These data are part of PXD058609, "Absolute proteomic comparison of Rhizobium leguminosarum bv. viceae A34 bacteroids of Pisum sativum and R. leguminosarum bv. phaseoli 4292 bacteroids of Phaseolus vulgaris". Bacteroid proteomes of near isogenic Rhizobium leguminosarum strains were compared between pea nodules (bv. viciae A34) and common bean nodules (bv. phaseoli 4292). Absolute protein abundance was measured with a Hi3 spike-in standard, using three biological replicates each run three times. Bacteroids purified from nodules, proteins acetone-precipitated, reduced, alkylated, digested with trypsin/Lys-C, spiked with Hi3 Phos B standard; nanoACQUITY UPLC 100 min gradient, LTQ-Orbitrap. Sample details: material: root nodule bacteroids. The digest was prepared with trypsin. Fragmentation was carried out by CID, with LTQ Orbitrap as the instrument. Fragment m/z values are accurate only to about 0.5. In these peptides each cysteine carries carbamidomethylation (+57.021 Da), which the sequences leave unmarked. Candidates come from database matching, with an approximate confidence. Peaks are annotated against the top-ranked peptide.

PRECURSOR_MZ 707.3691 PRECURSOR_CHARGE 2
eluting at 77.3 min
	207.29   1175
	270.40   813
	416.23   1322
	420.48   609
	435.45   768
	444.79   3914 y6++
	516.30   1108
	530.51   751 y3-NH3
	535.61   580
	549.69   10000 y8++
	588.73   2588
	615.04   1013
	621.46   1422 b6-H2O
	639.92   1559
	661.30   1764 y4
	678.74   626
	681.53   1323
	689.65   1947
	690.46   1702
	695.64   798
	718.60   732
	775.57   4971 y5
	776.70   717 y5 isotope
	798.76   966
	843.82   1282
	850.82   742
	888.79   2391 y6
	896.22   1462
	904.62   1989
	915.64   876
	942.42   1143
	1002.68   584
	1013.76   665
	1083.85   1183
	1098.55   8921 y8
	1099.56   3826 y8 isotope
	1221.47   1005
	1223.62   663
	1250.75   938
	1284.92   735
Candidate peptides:
1) VSEPIINNWWR, probability 0.90
Modifications: none | Elemental formula: C66H96N18O17 | Calculated mass: 1412.7201 Da | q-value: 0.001 | Source protein: Alpha/beta fold hydrolase (GFL91_30965, A0A8I2H017) | Organism: Rhizobium leguminosarum | Residues the ladder does not order: V1-E3, P4-I5, N8-R11